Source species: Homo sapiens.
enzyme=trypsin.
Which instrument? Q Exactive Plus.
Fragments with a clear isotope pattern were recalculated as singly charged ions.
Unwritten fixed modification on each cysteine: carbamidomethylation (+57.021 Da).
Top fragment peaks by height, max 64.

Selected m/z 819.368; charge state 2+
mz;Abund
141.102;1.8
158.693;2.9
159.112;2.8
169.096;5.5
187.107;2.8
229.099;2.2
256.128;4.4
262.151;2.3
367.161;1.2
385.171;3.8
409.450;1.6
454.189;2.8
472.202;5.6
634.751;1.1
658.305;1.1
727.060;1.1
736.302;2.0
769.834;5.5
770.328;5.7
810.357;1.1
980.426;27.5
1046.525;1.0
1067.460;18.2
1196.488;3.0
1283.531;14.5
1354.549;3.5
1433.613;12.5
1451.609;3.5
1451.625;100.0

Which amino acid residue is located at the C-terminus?
That is arginine (R).

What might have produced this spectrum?
VSPASESPFSEEESR (confidence 99%)

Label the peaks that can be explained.
y2 262.15 | y6 736.30 | y8 980.43 | y9 1067.46 | y10 1196.49 | y11 1283.53 | y12 1354.55 | y13 1451.63 | y14++ 769.83 | b2 187.11 | b7 658.31 | y13-H2O 1433.61 | b2-H2O 169.10 | a2 159.11 | precursor-H2O++ 810.36 | internal-SPA 256.13 | internal-PASE 385.17 | internal-PASES 472.20

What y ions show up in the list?
y2, y6, y8, y9, y10, y11, y12, y13 and y14.

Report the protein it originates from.
Syntabulin (SYBU, Q9NX95), residues 41 to 55.